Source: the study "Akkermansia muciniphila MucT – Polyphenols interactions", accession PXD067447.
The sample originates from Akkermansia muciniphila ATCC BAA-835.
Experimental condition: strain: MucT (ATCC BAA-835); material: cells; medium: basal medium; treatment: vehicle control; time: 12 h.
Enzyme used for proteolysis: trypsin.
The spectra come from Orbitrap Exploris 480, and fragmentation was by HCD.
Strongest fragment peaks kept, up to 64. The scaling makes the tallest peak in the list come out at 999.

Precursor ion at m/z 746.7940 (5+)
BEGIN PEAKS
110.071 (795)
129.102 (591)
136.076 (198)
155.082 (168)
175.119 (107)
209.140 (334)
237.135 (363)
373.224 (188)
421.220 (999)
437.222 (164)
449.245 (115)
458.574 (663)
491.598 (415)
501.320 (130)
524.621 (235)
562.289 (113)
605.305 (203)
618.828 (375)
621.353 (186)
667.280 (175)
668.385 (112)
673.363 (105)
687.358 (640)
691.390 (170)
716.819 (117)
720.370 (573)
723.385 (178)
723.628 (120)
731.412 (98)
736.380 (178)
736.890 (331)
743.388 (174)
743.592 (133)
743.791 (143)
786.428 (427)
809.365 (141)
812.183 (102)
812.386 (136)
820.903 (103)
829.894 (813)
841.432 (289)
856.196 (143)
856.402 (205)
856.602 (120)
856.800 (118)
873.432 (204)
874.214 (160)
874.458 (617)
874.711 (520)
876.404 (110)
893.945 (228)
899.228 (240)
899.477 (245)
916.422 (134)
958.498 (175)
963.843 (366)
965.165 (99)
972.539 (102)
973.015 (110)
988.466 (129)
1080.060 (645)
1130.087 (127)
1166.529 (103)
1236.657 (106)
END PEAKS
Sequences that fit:
1. HVFSRVDPQGLHVVPFKKPTTEELDHDFLWR (90%)
Chemical formula: C173H257N47O46; Calculated monoisotopic mass: 3728.9216 Da; Mass error: +3.2 ppm; Backbone bonds with an ion: 14 of 30; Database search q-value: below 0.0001; Taxon: Akkermansia muciniphila; Observed mass: 3728.934 Da
Ions assigned: 421.220 is b7^2; 829.894 is y13^2; 110.071 is immonium H; 458.574 is b12^3; 1080.060 is y17^2; 687.358 is b12^2; 720.370 is y17^3; 786.428 is b14^2; 491.598 is b13^3; 618.828 is b11^2; 963.843 is y24^3; 237.135 is b2; 209.140 is a2; 736.890 is b13^2; 841.432 is b7; 899.477 is b16-H2O^2; 524.621 is b14^3; 893.945 is y14^2; 873.432 is y6; 373.224 is int(PFK); 621.353 is y4; 736.380 is y5; 743.388 is precursor-NH3^5; 691.390 is b18^3; 437.222 is y6^2; 743.791 is precursor-NH3^5 13C2; 743.592 is precursor-NH3^5 13C; 501.320 is int(PFKK); 988.466 is y7; 562.289 is b10^2; 175.119 is y1; 1236.657 is b11; 972.539 is b17^2